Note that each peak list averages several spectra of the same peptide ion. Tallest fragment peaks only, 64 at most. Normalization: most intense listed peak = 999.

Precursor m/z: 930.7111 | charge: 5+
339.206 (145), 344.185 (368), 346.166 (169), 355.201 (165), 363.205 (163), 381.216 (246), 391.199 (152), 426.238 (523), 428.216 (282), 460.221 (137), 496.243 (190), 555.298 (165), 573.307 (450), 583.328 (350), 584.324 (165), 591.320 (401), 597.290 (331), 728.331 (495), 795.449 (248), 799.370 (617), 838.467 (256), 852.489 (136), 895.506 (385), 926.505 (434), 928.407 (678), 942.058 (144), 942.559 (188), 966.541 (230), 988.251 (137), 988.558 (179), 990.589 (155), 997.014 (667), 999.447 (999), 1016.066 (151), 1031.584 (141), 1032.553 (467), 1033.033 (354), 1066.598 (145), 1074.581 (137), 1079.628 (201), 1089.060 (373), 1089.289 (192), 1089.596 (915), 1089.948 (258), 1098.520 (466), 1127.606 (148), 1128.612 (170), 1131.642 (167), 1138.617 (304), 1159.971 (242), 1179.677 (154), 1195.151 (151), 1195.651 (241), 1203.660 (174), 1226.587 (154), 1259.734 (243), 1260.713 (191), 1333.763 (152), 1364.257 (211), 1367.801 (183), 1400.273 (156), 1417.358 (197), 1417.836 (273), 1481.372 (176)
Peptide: TAAFSLPLLQNLDPELKAPQILVLAPTRELAVQVAEAMTDFSK 99%
PTMs: none
Molecular formula: C211H346N52O63S
Matched intensity: 52%
Bonds covered: 21 of 42
Protein match: ATP-dependent RNA helicase DeaD (deaD, P0A9P6)
Residues: 57-99
Taxon: Escherichia coli
Order not shown by the fragments: T1-F4, S5-L6, P7-L12, P14-K17, P19-Q20, P26-V32, F41-K43
Peak labels: y3 = 381.216; y4 = 496.243; y5 = 597.290; y6 = 728.331; y7 = 799.370; y8 = 928.407; y9 = 999.447; y10 = 1098.520; y11 = 1226.587; y18 2+ = 997.014; y19 2+ = 1032.553; y20 2+ = 1089.060; y21 2+ = 1138.617; y22 2+ = 1195.151; y25 2+ = 1364.257; y30 3+ = 1089.289; y31 3+ = 1127.606; b4 = 391.199; b6 = 591.320; b17 2+ = 926.505; b20 2+ = 1074.581; y3-H2O = 363.205; b5-H2O = 460.221; b6-H2O = 573.307; int(PQI) = 339.206; int(QVAE) = 428.216; y22 2+ 13C = 1195.651

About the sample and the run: Species of origin: Escherichia coli. The spectra were recorded with HCD fragmentation.